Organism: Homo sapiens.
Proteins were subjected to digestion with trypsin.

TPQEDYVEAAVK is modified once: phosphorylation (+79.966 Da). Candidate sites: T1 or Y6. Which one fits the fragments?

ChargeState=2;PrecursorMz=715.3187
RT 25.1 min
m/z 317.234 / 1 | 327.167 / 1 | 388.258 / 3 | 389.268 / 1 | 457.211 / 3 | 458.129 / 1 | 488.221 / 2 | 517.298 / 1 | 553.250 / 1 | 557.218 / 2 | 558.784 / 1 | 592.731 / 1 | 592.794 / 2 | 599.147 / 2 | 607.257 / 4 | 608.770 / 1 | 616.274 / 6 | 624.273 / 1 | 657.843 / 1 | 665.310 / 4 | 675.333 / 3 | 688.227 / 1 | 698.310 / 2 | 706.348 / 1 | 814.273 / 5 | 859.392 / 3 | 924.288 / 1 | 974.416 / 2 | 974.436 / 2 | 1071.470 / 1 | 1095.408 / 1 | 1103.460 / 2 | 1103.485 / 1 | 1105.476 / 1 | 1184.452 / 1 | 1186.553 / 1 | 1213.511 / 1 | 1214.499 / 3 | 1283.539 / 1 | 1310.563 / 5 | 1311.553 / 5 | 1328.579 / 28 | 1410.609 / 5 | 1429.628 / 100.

What is seen for y10^2 at 616.274, y7 at 859.392 and y11 at 1328.579 fits Y6 and does not fit T1. The answer is Y6, corresponding to TPQEDY(+79.97)VEAAVK.

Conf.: secure, 99%
Fragment ions: 388.258 (y4); 517.298 (y5); 859.392 (y7); 974.416 (y8); 1103.460 (y9); 616.274 (y10^2); 1328.579 (y11); 327.167 (b3); 814.273 (b6); 1184.452 (b10); 1283.539 (b11); 1213.511 (y10-H2O); 1214.499 (y10-NH3); 607.257 (y10-H2O^2); 1310.563 (y11-H2O); 1311.553 (y11-NH3); 1095.408 (b9-H2O); 1429.628 (parent); 458.129 (internal DY(+79.97)V)